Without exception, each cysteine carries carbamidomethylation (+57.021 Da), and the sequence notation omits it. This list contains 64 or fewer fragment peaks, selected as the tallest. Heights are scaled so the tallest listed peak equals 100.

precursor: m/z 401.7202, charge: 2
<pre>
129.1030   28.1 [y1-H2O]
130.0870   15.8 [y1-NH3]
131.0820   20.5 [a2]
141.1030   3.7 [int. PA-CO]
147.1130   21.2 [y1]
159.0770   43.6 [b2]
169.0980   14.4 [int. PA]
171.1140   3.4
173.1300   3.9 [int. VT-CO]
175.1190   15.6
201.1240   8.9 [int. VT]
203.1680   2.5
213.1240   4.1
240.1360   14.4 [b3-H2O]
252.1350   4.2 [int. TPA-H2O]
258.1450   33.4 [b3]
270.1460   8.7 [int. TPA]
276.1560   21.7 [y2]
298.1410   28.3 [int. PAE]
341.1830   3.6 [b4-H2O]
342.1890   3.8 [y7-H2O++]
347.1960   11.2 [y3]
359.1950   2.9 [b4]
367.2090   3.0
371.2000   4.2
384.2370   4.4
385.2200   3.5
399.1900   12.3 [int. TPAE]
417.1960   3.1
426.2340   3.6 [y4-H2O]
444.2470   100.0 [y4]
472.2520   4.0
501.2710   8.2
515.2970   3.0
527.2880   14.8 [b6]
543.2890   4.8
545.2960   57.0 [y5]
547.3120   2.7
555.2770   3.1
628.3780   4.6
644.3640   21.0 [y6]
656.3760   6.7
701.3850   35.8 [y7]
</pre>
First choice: TGVTPAEK
Match probability: 0.99
PTMs: none | Chemical formula: C34H59N9O13 | Theoretical neutral mass: 801.4232 Da | Matched intensity: 87% | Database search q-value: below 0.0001 | Precursor neutral mass: 801.426 Da

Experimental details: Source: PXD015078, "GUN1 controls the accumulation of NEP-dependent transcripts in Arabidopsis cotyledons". Taxonomy: Arabidopsis thaliana. Sample conditions: strain: Col-0; genotype: wild type; material: seedlings (cotyledons); treatment: none (no lincomycin); time: 6 days after sowing; extract: soluble protein fraction. The protease here was trypsin. The mass spectrometer used for acquisition was Q Exactive.